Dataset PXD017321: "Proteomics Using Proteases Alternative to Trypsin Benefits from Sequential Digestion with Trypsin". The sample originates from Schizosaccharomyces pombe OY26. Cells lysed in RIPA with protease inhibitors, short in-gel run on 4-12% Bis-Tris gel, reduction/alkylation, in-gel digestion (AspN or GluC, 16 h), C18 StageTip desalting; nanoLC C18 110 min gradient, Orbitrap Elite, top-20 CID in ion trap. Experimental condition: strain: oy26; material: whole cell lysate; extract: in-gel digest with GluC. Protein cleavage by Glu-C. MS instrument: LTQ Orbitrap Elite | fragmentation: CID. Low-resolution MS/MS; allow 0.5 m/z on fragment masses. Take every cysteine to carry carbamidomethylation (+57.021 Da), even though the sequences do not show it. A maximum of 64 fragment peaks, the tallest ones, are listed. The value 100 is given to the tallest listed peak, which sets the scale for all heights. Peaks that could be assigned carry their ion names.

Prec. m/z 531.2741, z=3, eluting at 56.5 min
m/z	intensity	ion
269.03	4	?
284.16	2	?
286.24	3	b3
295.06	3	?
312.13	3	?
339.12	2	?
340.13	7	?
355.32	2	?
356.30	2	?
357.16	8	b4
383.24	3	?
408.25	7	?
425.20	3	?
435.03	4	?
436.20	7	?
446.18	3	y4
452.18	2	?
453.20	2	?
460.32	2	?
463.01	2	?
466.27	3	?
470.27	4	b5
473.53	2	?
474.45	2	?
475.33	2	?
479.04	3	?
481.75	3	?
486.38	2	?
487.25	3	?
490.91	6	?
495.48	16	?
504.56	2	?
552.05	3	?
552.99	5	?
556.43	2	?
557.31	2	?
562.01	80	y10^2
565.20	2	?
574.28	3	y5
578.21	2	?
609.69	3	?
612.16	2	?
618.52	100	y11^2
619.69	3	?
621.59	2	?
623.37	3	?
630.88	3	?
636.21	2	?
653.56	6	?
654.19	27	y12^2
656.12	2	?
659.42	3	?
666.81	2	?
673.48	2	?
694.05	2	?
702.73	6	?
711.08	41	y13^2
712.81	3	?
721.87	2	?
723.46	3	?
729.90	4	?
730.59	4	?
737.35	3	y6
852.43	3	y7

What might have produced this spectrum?
GNNAIAAKDYQKALD
Reliability: 0.99
Next best: none